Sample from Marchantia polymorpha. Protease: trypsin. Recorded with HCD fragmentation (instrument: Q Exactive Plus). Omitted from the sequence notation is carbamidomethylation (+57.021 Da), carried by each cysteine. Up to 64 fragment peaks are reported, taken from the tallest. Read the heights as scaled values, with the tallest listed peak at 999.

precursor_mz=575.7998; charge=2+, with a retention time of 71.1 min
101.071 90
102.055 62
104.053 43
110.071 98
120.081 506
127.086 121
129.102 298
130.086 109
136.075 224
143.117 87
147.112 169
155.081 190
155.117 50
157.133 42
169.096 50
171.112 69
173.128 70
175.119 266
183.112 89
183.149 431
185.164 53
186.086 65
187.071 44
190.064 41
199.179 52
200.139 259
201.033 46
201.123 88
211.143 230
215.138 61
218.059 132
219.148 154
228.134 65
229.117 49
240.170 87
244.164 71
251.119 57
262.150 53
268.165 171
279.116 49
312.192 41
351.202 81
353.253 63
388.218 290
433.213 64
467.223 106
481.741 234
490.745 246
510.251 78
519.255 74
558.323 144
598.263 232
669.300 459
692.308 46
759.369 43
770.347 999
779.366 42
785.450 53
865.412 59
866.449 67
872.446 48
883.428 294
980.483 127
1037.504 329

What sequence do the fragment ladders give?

At charge 2+, a precursor m/z of 575.7998 gives a neutral mass of 1149.585 Da.

From the C-terminus, the y series, with water plus one proton (19.018) as its origin:
y1 175.119: +156.101 = R
y3 467.223: +292.104 = possibly E + Y
y4 598.263: +131.040 = M
y5 669.300: +71.037 = A
y6 770.347: +101.047 = T
y7 883.428: +113.081 = L/I
y8 980.483: +97.055 = P
y9 1037.504: +57.021 = G
Remaining mass between the last y ion and MH+: 113.09 = L/I

b series | from N-terminus | start H+ (1.007):
b2 171.112: +170.105 = possibly A + V, or G + L/I
b3 268.165: +97.053 = P

Putting the steps together: LGPLTAM{292.104}R. This is not a full sequence. Each L may be isoleucine.

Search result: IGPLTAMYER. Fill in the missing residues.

292.104 = YE (calculated 292.106)
Total: 1149.585 Da calculated, 1149.585 Da from the precursor.

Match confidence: secure
Peaks accounted for:
175.119,y1
467.223,y3
598.263,y4
669.300,y5
770.347,y6
883.428,y7
980.483,y8
490.745,y8++
1037.504,y9
519.255,y9++
171.112,b2
268.165,b3
433.213,y7-H2O++
481.741,y8-H2O++
510.251,y9-H2O++
143.117,a2
240.170,a3
127.086,internal GP-CO
155.081,internal GP
183.149,internal PL-CO
211.143,internal PL
215.138,internal LT
312.192,internal PLT
102.055,Imm-E
104.053,Imm-M
136.075,Imm-Y